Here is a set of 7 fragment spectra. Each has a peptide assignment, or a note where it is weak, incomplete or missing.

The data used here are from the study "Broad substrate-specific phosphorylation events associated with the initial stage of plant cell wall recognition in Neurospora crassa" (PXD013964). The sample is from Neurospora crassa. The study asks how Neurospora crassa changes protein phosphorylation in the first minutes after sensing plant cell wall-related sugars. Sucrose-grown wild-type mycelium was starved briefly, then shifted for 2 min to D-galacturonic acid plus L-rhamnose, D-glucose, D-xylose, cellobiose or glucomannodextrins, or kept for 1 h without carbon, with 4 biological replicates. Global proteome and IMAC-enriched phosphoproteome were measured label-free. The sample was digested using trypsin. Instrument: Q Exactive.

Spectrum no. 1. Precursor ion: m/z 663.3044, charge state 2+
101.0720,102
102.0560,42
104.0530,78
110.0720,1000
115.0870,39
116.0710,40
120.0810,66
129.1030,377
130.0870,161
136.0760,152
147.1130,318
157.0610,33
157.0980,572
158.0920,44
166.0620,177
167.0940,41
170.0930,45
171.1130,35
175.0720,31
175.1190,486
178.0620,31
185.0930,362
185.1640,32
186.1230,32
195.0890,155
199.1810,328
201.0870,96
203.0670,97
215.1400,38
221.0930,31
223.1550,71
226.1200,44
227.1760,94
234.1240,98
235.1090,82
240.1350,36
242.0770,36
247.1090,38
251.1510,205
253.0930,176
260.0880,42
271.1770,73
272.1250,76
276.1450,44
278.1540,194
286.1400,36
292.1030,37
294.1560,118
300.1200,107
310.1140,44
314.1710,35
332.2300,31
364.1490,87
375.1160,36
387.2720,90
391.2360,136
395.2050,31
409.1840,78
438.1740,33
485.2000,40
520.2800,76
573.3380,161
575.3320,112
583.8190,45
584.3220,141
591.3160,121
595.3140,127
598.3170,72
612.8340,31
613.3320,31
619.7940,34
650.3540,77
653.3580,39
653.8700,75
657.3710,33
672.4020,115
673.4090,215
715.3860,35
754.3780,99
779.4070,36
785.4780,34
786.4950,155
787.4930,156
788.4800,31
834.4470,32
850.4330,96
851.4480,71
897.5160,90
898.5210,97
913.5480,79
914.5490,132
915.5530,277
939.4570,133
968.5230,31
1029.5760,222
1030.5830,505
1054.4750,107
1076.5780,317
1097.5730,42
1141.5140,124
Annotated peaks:
ion	m/z
y1+	147.1130
y2+	278.1540
y3+	391.2360
y4+	520.2800
y5+	591.3160
y6+	754.3780
y8+	939.4570
y9+	1054.4750
y10+	1141.5140
y11++	619.7940
b2+	185.0930
b3+	272.1250
y1-H2O+	129.1030
y1-NH3+	130.0870
a2+	157.0980
int(SDG-H2O)	242.0770
int(SDG)	260.0880
int(PSD)	300.1200
int(AEL)	314.1710
int(YAE)	364.1490
int(PSDGQ)	485.2000
immonium Q	101.0720
immonium E	102.0560
immonium M	104.0530
immonium Y	136.0760
Proposed sequence: SPSDGQYAELMK - 99%
PTMs: none
Theoretical neutral mass: 1324.5969 Da
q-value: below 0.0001
Source protein: Uroporphyrinogen decarboxylase (NCU02771, Q7SE23)
Protein positions: 139-150
Taxon: Neurospora crassa

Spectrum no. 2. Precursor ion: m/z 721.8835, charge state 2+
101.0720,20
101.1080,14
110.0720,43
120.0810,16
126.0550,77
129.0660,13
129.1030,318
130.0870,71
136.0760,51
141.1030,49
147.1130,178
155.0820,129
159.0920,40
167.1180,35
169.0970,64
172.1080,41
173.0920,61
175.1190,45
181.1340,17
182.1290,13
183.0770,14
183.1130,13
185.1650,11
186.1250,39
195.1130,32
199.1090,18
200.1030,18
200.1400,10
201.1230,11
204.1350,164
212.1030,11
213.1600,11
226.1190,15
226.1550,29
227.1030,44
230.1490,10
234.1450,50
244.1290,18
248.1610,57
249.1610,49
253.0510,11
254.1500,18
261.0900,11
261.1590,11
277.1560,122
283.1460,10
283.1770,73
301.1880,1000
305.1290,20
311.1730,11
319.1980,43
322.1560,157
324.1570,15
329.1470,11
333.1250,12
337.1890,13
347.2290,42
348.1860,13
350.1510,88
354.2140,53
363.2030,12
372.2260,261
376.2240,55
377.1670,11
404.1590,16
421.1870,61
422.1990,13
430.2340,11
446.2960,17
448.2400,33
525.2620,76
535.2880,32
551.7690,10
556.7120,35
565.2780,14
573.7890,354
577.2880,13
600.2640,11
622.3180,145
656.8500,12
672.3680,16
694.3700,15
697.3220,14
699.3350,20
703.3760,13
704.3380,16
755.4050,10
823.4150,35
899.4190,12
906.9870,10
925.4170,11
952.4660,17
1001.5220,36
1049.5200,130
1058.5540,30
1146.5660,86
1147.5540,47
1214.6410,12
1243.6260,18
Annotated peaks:
ion	m/z
y1+	147.1130
y2+	248.1610
y3+	319.1980
y4+	448.2400
y6+	694.3700
y7+	823.4150
y8+	952.4660
y9+	1049.5200
y9++	525.2620
y10+	1146.5660
y10++	573.7890
y11+	1243.6260
y11++	622.3180
b2+	200.1400
y1-H2O+	129.1030
y1-NH3+	130.0870
y2-H2O+	230.1490
y3-H2O+	301.1880
y4-H2O+	430.2340
y10-NH3++	565.2780
b2-H2O+	182.1290
b2-NH3+	183.1130
a1+	101.1080
int(AP-CO)	141.1030
int(AT-H2O)	155.0820
int(PP-CO)	167.1180
int(AP)	169.0970
int(AT)	173.0920
int(PP)	195.1130
int(PE-CO)	199.1090
int(PE)	227.1030
int(PPE)	324.1570
int(APPP)	363.2030
int(PPEEF)	600.2640
int(PPPEEF)	697.3220
int(PPEEFV)	699.3350
immonium F	120.0810
Proposed sequence: KAPPPEEFVEATK - 99%
PTMs: none
Theoretical neutral mass: 1441.7453 Da
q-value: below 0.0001
Source protein: Large ribosomal subunit protein uL3m (mrpl9, Q1K8T6)
Protein positions: 317-329
Taxon: Neurospora crassa

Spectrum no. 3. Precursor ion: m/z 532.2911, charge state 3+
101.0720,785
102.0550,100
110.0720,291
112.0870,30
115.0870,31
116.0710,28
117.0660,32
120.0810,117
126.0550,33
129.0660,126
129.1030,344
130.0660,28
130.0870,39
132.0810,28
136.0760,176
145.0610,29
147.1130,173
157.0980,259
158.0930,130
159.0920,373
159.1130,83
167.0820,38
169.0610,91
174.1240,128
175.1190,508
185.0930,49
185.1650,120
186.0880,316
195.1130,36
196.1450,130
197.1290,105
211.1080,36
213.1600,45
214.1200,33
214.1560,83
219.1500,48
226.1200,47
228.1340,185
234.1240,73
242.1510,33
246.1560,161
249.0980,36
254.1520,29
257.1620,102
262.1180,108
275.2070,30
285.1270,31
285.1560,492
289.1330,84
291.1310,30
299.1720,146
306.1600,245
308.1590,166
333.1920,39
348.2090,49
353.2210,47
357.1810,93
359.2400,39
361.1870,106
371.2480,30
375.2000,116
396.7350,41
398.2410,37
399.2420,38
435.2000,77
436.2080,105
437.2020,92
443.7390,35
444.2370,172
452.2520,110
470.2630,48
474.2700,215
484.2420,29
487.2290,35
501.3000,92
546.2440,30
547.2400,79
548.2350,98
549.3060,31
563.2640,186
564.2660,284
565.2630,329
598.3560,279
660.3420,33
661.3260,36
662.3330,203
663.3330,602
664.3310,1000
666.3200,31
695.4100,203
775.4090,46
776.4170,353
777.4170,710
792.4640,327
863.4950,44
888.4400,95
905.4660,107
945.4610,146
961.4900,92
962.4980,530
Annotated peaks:
ion	m/z
y1+	147.1130
y2+	275.2070
y4+	501.3000
y5+	598.3560
y6+	695.4100
y6++	348.2090
y7+	792.4640
y7++	396.7350
y8+	863.4950
b2+	145.0610
y1-H2O+	129.1030
y1-NH3+	130.0870
y4-H2O++	242.1510
b3-H2O+	226.1200
b5-H2O+	487.2290
a2+	117.0660
immonium Q	101.0720
immonium E	102.0550
immonium F	120.0810
Proposed sequence: GSVNFVQAPPPPEKK - 90%
PTMs: none
Theoretical neutral mass: 1593.8515 Da
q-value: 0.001
Source protein: E2 ubiquitin-conjugating enzyme (NCU04513, Q7RY50)
Protein positions: 153-167
Taxon: Neurospora crassa

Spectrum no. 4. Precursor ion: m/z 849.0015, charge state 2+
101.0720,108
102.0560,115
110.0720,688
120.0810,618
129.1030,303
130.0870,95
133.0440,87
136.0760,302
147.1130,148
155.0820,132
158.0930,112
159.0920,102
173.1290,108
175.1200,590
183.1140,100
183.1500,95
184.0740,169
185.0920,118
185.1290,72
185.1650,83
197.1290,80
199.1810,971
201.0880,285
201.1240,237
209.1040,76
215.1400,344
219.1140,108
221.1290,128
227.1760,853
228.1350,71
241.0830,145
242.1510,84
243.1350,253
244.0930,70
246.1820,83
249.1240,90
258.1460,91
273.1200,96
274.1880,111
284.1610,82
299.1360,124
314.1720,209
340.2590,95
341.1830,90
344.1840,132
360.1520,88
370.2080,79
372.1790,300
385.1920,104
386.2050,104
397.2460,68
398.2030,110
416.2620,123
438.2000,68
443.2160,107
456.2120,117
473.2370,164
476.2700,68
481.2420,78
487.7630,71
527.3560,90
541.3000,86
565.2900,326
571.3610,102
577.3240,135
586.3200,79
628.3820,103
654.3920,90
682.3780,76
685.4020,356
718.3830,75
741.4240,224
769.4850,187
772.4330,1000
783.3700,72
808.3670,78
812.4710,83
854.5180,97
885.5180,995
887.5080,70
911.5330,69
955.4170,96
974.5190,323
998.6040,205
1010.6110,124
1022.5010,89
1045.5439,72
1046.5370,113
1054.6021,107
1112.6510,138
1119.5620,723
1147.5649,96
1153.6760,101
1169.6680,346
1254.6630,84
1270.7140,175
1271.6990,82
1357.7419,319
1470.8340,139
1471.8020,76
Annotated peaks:
ion	m/z
y1+	175.1200
y2+	274.1880
y5+	571.3610
y6+	628.3820
y7+	685.4020
y8+	772.4330
y9+	885.5180
y10+	998.6040
y11+	1112.6510
y12+	1169.6680
y13+	1270.7140
y14+	1357.7419
y15+	1470.8340
b2+	227.1760
b3+	340.2590
y1-NH3+	158.0930
b7-NH3+	682.3780
a2+	199.1810
int(ISG)	258.1460
int(TGN)	273.1200
int(SGGP)	299.1360
int(STGN)	360.1520
int(TGNI)	386.2050
int(PSIV)	397.2460
Proposed sequence: LILSTGNIISGGPSIVR - 99%
PTMs: none
Theoretical neutral mass: 1695.9883 Da
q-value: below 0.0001
Source protein: GCS light chain (NCU04596, A3RNH5)
Protein positions: 4-20
Taxon: Neurospora crassa

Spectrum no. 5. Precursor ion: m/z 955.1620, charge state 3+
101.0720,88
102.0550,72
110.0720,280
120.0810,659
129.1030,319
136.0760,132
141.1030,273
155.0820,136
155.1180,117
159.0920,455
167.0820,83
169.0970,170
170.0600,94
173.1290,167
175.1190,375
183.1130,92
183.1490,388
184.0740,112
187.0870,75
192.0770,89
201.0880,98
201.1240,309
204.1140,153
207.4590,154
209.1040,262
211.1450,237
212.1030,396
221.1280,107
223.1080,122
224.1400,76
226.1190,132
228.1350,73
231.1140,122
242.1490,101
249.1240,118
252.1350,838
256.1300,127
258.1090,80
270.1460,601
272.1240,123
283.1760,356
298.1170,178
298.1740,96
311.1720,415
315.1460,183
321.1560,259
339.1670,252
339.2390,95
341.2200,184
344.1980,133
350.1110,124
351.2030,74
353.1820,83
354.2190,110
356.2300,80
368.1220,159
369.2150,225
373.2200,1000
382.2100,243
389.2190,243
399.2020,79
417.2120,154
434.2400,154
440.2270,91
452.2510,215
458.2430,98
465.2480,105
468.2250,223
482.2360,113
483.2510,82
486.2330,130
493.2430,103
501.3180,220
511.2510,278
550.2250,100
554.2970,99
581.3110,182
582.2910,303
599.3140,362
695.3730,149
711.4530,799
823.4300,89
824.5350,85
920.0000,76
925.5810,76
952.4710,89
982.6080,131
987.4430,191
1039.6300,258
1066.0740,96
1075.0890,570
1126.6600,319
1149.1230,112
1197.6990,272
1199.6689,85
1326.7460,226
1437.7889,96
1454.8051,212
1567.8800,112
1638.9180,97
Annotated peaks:
ion	m/z
y1+	175.1190
y3+	373.2200
y4+	501.3180
y6+	711.4530
y6++	356.2300
y7+	824.5350
y8+	925.5810
y9+	982.6080
y10+	1039.6300
y11+	1126.6600
y12+	1197.6990
y13+	1326.7460
y14+	1454.8051
y15+	1567.8800
y16+	1638.9180
y18++	920.0000
y22++	1075.0890
b2+	201.1240
b3+	368.1220
y14-NH3+	1437.7889
y22-H2O++	1066.0740
b2-H2O+	183.1130
b3-H3PO4+	270.1460
b3-H2O+	350.1110
b4-H3PO4+	369.2150
b5-H2O+	550.2250
a2+	173.1290
int(PGG)	212.1030
int(GVA)	228.1350
int(AEA)	272.1240
int(PGGV)	311.1720
int(PLK)	339.2390
int(PGGVA)	382.2100
int(PGGVAE)	511.2510
immonium Q	101.0720
immonium E	102.0550
immonium F	120.0810
Proposed sequence: LSS[Phospho]VTFPGGVAEALQEASGGTLPLKPTR - 90% or LS[Phospho]SVTFPGGVAEALQEASGGTLPLKPTR - 5%
Localization is not certain.
PTMs: phosphorylation on S3
Theoretical neutral mass: 2862.4528 Da
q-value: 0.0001
Source protein: HAD-superfamily hydrolase (cut-1, V5IM63)
Protein positions: 129-156
Taxon: Neurospora crassa

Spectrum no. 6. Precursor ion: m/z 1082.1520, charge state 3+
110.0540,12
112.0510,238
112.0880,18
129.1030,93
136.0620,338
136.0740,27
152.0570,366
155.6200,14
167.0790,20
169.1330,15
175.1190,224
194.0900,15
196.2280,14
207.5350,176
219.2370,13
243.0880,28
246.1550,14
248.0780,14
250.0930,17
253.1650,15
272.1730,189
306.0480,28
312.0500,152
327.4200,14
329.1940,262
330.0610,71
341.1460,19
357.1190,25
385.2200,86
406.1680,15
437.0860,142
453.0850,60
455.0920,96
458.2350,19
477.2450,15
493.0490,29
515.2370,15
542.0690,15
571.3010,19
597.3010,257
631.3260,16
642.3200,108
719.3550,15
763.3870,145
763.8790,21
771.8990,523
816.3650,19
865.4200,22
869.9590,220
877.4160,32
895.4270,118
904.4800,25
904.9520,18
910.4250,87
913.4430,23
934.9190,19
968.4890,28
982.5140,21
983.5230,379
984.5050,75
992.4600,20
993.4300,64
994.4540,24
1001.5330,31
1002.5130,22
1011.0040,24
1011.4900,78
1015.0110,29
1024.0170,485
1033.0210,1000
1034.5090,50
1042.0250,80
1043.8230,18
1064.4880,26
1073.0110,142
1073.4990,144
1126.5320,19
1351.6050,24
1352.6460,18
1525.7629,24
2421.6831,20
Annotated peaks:
ion	m/z
y1+	175.1190
y2+	272.1730
y3+	329.1940
y6+	642.3200
b3+	385.2200
b5+	597.3010
b8+	910.4250
b9+	1011.4900
b12+	1351.6050
b21++	1126.5320
y9-H3PO4+	895.4270
b2-NH3+	253.1650
b9-NH3+	994.4540
int(PQD)	341.1460
immonium R-NH3	112.0880
Proposed sequence: LRDPDPTDTPQDQAGSDQSKVPSS[Phospho]PTDGPR - 45% or LRDPDPTDTPQDQAGSDQS[Phospho]KVPSSPTDGPR - 20% or LRDPDPTDTPQDQAGSDQSKVPS[Phospho]SPTDGPR - 15% or LRDPDPTDTPQDQAGS[Phospho]DQSKVPSSPTDGPR - 10%
Localization is not certain.
Source protein: DUF7924 domain-containing protein (NCU05130, Q7RYF1)
Protein positions: 31-60
Taxon: Neurospora crassa

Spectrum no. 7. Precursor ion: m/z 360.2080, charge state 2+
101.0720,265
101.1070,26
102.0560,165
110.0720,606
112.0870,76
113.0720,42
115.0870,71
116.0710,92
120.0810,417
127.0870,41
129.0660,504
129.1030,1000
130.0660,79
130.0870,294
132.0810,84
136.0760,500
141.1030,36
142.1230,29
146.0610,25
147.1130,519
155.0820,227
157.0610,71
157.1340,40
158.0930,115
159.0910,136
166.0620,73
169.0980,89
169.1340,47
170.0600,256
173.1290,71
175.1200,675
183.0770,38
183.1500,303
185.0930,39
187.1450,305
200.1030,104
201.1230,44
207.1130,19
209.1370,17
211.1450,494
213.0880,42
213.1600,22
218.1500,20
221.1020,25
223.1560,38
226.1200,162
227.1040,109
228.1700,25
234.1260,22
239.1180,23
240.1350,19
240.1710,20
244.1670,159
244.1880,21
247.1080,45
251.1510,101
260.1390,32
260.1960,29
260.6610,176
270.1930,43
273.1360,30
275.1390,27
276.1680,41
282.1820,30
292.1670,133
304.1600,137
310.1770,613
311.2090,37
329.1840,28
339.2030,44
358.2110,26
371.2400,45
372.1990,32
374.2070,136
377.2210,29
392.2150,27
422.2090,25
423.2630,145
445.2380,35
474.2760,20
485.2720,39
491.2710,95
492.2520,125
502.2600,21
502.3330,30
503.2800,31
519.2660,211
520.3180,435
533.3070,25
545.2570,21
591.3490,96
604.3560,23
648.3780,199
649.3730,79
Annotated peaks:
ion	m/z
y1+	147.1130
y2+	310.1770
y3+	423.2630
y4+	520.3180
y4++	260.6610
y5+	591.3490
y6+	648.3780
b2+	129.0660
b3+	200.1030
y1-H2O+	129.1030
y1-NH3+	130.0870
y2-H2O+	292.1670
y4-NH3+	503.2800
a2+	101.0720
int(GAP)	226.1200
int(APL)	282.1820
int(GAPL)	339.2030
int(PLY)	374.2070
immonium K	101.1070
immonium Y	136.0760
Proposed sequence: AGAPLYK - 99%
PTMs: none
Theoretical neutral mass: 718.4014 Da
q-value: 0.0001
Source protein: ribose-phosphate diphosphokinase (NCU01786, Q1K4Q8)
Protein positions: 110-116
Taxon: Neurospora crassa